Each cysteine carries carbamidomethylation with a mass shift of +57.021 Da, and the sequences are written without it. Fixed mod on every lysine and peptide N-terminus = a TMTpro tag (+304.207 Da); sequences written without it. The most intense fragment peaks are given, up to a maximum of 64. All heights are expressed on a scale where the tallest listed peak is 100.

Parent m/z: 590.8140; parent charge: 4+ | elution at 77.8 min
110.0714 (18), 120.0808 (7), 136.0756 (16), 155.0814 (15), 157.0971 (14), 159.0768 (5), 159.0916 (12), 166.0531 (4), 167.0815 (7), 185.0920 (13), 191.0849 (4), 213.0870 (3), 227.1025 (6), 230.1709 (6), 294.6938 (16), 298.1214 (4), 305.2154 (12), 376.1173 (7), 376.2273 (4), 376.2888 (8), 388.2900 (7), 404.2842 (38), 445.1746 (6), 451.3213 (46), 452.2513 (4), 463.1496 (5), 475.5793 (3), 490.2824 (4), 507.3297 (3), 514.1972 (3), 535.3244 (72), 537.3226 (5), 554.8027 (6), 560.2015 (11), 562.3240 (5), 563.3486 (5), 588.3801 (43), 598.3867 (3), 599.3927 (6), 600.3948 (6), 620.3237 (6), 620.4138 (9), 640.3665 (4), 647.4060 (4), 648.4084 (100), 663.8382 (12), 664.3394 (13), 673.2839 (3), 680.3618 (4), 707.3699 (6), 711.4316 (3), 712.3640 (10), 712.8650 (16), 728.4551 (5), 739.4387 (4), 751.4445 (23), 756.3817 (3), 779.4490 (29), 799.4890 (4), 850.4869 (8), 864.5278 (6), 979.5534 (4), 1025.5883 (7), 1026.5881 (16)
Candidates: {"VMLMASPSMEDLYHK": "99%"}
Precursor mass error: +1.4 ppm
Intensity explained: 78%
Bonds covered: 14 of 14
Organism: Homo sapiens
Neutral mass: 2359.227 Da
Labelled peaks:
110.0714: H immonium
136.0756: Y immonium
157.0971: internal SP-CO
159.0768: internal AS
167.0815: internal SP-H2O
185.0920: internal SP
294.6938: y2²⁺
305.2154: tag ion
376.1173: internal MED
376.2273: y3²⁺
376.2888: a1
404.2842: b1
445.1746: internal PSME
451.3213: y1
463.1496: internal SMED
490.2824: y5²⁺
507.3297: a2
535.3244: b2
554.8027: y6²⁺
560.2015: internal PSMED
588.3801: y2
620.3237: y7²⁺
620.4138: a3
648.4084: b3
663.8382: y8²⁺
664.3394: y8²⁺ M+1
673.2839: internal PSMEDL
712.3640: y9²⁺
712.8650: y9²⁺ M+1
751.4445: y3
779.4490: b4
850.4869: b5
864.5278: y4
979.5534: y5

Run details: Biological source: Homo sapiens. Experimental condition: material: cells. Proteolysis was carried out with trypsin. Ions fragmented via HCD.